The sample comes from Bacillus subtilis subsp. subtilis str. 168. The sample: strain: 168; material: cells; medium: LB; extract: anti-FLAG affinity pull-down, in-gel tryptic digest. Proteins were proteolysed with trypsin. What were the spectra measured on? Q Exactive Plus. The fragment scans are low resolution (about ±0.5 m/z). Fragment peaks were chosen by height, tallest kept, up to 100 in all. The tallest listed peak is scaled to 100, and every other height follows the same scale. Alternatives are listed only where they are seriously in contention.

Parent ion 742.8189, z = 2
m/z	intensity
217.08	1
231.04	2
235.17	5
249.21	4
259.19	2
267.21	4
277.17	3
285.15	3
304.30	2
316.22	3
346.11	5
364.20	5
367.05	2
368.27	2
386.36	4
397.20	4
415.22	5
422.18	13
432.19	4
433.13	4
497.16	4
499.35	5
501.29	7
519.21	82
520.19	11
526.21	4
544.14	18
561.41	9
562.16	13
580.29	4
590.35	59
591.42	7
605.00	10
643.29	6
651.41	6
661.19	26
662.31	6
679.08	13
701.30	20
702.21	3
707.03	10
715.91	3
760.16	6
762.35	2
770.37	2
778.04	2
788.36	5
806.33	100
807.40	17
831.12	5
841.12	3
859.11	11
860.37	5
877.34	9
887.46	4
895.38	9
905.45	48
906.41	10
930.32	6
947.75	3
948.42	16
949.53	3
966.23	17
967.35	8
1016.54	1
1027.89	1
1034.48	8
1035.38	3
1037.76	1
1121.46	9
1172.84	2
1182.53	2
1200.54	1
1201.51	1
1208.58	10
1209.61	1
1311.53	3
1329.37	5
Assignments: 285.15 [y(2)], 422.18 [y(3)], 519.21 [y(4)], 590.35 [y(5)], 806.33 [y(7)], 905.45 [y(8)], 1034.48 [y(9)], 1121.46 [y(10)], 561.41 [y(10)²⁺], 1208.58 [y(11)], 605.00 [y(11)²⁺], 277.17 [b(2)], 364.20 [b(3)], 580.29 [b(5)], 895.38 [b(8)], 1200.54 [b(11)], 267.21 [y(2)-H2O], 501.29 [y(4)-H2O], 701.30 [y(6)-H2O], 788.36 [y(7)-H2O], 887.46 [y(8)-H2O], 259.19 [b(2)-H2O], 346.11 [b(3)-H2O], 562.16 [b(5)-H2O], 661.19 [b(6)-H2O], 877.34 [b(8)-H2O], 948.42 [b(9)-H2O], 1182.53 [b(11)-H2O], 1311.53 [b(12)-H2O], 249.21 [a(2)], 520.19 [y(4)+i], 591.42 [y(5)+i], 662.31 [b(6)-H2O+i], 702.21 [y(6)-H2O+i], 807.40 [y(7)+i], 906.41 [y(8)+i], 949.53 [b(9)-H2O+i], 1035.38 [y(9)+i], 1201.51 [b(11)+i], 1209.61 [y(11)+i]
Match: EFSSEVSEAPHEH
Estimated confidence: confident, 99%
Other contenders: nothing close
Modifications: none
Formula: C63H89N17O25
Calculated mass: 1483.6216 Da
Precursor error: +1.1 ppm
Cleavages seen: 9 of 12
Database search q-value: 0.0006
Order taken from the database: E1-F2, S7-E8, E12-H13